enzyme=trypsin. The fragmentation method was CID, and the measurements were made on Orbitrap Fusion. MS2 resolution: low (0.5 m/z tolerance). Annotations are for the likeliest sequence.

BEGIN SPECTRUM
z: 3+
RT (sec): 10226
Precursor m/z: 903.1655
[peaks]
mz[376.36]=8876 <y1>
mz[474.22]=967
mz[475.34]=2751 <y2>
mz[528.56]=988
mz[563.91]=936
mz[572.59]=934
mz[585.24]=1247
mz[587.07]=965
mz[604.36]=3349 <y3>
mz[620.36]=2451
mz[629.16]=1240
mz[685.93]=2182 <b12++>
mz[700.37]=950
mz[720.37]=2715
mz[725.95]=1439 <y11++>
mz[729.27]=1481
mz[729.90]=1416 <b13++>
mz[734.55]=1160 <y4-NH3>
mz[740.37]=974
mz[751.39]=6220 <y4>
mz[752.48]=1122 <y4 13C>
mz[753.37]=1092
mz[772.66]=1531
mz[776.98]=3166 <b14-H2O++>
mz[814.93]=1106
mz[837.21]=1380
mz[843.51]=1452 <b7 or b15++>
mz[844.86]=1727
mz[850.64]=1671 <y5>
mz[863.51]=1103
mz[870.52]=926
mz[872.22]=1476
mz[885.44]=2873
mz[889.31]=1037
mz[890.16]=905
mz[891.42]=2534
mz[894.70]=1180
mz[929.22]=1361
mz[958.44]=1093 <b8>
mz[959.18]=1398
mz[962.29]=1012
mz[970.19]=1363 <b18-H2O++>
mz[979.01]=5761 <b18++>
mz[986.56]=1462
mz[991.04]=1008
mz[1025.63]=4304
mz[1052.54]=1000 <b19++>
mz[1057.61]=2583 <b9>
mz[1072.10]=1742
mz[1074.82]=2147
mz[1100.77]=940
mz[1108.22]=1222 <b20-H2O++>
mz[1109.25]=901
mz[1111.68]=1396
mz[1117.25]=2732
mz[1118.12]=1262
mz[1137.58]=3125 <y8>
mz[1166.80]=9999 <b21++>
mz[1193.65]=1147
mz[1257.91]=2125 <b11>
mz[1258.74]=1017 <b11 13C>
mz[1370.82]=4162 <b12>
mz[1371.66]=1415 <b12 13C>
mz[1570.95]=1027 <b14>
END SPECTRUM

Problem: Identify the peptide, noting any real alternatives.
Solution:
* (tmt)-DLGGGTLDVSLLSIDDGVFEVK(tmt): 0.99

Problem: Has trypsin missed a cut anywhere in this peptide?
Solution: No missed cleavages.

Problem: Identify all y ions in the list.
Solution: y1, y2, y3, y4, y5, y8 and y11.

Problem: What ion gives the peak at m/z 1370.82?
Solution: The ion b12 gives the peak at m/z 1370.82; it corresponds to the first 12 residues (DLGGGTLDVSLL), charge 1+.